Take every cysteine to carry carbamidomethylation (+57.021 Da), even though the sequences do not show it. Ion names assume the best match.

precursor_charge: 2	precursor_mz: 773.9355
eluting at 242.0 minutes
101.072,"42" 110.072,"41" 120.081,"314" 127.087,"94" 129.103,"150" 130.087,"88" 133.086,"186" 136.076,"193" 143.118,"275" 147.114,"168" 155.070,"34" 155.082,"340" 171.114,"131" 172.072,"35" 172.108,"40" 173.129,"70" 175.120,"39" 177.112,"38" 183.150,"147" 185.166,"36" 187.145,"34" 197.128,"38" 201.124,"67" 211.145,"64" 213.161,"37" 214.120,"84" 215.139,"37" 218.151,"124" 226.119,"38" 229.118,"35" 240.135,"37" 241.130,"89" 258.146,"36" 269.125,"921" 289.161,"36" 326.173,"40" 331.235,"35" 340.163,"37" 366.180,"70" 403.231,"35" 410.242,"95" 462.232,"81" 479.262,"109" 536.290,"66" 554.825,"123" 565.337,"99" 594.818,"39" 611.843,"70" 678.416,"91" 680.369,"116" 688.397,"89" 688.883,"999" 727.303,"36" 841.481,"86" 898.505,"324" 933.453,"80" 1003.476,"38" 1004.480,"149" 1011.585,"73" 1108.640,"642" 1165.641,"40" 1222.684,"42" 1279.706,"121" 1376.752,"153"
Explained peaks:
mz,ion
147.114,y1 +K
218.151,y2 +A
331.235,y3 +L
565.337,y5 +SF
678.416,y6 +L
841.481,y7 +Y
898.505,y8 +G
1011.585,y9 +L
1108.640,y10 +P
554.825,y10^2
1222.684,y11 +N
611.843,y11^2
1279.706,y12 +G
1376.752,y13 +P
688.883,y13^2
171.114,b2 +AV
536.290,b6
129.103,y1-18
130.087,y1-17
201.124,y2-17
680.369,y13-17^2
143.118,a2
127.087,internal PG-28
155.082,internal PG
172.072,internal GN
183.150,internal PL-28
197.128,internal VP
211.145,internal PL
269.125,internal PGN
366.180,internal PGNP
479.262,internal PGNPL
120.081,imm F
136.076,imm Y
Best candidate: AVPGNPLGYLSFLAK
Est. probability: 99%
Close rivals: -
Mass error: +0.6 ppm | Explained intensity: 78% | Source protein: Group 3 secretory phospholipase A2 (PLA2G3, Q9NZ20) | Neutral mass: 1545.856 Da

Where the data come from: Species sampled: Homo sapiens. Digest: trypsin. MS/MS fragmentation: HCD.